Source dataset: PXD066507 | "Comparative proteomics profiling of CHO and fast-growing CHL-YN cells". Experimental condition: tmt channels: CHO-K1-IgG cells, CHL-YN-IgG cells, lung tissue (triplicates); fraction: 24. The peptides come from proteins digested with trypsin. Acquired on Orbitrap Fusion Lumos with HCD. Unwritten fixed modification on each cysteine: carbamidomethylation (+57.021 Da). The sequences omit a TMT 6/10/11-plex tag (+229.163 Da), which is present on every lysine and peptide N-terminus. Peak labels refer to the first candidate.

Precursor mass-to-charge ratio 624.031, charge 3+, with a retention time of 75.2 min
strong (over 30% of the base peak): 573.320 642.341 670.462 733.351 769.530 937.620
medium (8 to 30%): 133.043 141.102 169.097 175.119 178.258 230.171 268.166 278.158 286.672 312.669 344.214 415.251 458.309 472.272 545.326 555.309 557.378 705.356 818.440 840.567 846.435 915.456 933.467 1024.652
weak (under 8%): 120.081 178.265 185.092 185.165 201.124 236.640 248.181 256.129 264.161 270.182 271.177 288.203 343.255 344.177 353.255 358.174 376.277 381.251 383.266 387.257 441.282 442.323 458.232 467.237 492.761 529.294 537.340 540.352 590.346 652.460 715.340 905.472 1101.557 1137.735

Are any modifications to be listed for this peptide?
No modifications to list.

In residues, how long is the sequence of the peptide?
It has 16 residues.

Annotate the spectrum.
937.620 y9
733.351 b5
670.462 y6
573.320 b4
769.530 y7
557.378 y5
840.567 y8
933.467 b7
169.097 internal-PA
458.309 y4
1024.652 y10
705.356 a5
472.272 b3
846.435 b6
555.309 b4-H2O
268.166 internal-PAV
175.119 y1
230.171 whole tag
915.456 b7-H2O
133.043 imm. C(cam)
415.251 b2
141.102 internal-PA-CO
344.214 b1
818.440 a6
545.326 a4
381.251 internal-PAVI
256.129 internal-SPA
905.472 a7
715.340 b5-H2O
271.177 y2-NH3
270.182 internal-IVG
1101.557 b9
1137.735 y11
201.124 internal-LS
537.340 internal-PAVIVG
441.282 y4-NH3
185.092 internal-SP
288.203 y2
387.257 a2
540.352 y5-NH3
383.266 internal-AVIV

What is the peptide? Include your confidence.
#1 NAGTCLSPAVIVGLLR, 99%

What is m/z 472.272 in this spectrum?
Ion: b3. m/z: 472.272. Corresponds to the first 3 residues (NAG), charge 1+.

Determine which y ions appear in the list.
y1, y2, y4, y5, y6, y7, y8, y9, y10 and y11.